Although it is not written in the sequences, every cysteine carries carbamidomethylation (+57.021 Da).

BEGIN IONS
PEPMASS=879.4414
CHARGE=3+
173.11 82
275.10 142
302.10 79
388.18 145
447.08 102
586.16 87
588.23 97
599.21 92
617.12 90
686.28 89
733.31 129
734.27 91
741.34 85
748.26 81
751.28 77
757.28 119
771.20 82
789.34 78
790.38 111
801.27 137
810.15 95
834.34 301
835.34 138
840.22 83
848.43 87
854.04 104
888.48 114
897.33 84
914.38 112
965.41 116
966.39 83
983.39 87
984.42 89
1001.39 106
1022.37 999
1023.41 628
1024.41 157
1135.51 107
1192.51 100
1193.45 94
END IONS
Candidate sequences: {"IDKDNQSISITDNGIGMTTDEIKK": 0.99}
PTMs: none
Chemical formula: C109H186N30O43S
Calculated monoisotopic mass: 2635.3011 Da
Precursor mass error: +0.5 ppm
Share of listed intensity explained: 68%
Backbone bonds with an ion: 12 of 23
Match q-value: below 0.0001
From protein: ATP-binding region, ATPase-like (Tery_4127, Q10X89)
Species: Trichodesmium erythraeum
Stretches of unproven order: I1-N5, Q6-S7, I10-N13, T19-E21
Fragment annotation: [(275.10, "y2"), (388.18, "y3"), (586.16, "b5"), (686.28, "a6"), (733.31, "y6"), (751.28, "b14(2+)"), (801.27, "b7"), (834.34, "y7"), (835.34, "y7 13C"), (897.33, "b8-NH3"), (914.38, "b8"), (965.41, "y8"), (966.39, "y8 13C"), (983.39, "b9-H2O"), (984.42, "b9-NH3"), (1001.39, "b9"), (1022.37, "y9"), (1023.41, "y9 13C"), (1135.51, "y10"), (1192.51, "y11"), (1193.45, "y11 13C")]

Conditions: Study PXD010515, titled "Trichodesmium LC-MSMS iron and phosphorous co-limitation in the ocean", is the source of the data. Sample: Trichodesmium erythraeum IMS101. Sample conditions: strain: IMS101. The digesting enzyme was trypsin. Tandem mass spectra were obtained on Orbitrap Fusion. Fragment masses are of low resolution, good to about 0.5 m/z.